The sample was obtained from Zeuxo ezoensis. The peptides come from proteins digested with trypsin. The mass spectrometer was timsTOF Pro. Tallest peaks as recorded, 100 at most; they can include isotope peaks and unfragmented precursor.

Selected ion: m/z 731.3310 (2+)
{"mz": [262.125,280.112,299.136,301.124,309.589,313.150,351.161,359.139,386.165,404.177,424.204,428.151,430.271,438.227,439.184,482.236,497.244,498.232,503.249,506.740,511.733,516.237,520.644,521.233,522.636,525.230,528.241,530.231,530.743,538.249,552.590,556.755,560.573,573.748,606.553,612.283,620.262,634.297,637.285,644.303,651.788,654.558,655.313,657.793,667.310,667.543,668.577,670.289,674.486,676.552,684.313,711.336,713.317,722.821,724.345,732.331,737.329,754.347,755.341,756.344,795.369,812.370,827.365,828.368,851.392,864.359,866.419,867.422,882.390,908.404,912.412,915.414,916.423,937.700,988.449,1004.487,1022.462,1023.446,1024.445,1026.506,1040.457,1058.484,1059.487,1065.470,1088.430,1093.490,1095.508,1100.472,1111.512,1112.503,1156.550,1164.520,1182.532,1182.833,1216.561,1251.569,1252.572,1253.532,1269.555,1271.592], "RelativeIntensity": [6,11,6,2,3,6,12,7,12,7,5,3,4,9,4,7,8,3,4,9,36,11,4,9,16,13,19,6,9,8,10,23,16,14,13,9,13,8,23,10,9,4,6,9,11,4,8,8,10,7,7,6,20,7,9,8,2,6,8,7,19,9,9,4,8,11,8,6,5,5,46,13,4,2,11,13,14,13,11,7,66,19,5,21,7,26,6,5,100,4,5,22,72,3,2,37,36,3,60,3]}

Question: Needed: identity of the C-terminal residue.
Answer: S (serine).

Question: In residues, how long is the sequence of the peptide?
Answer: 17 amino acid residues.

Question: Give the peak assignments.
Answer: 280.112: y3 | 299.136: b4-H2O | 386.165: b5-H2O | 404.177: b5 | 511.733: b12-H2O^2 | 521.233: y12-NH3^2 | 528.241: b7-H2O | 620.262: y7-NH3 | 637.285: y7 | 670.289: b16-NH3^2 | 722.821: p-NH3^2 | 754.347: b9 | 912.412: b11 | 1022.462: b12-H2O | 1023.446: b12-NH3 | 1024.445: b12-NH3 13C | 1040.457: b12 | 1058.484: y12 | 1059.487: y12 13C | 1093.490: b13-H2O | 1111.512: b13 | 1164.520: b14-H2O | 1182.532: b14 | 1216.561: y14 | 1251.569: b15-H2O | 1252.572: b15-H2O 13C | 1269.555: b15

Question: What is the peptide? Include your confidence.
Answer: SASASAAHAASQAASSS (high)

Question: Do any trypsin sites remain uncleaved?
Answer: Missed cleavages: none.

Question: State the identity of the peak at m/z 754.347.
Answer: m/z 754.347 corresponds to b9, i.e. the first 9 residues (SASASAAHA), charge 1+.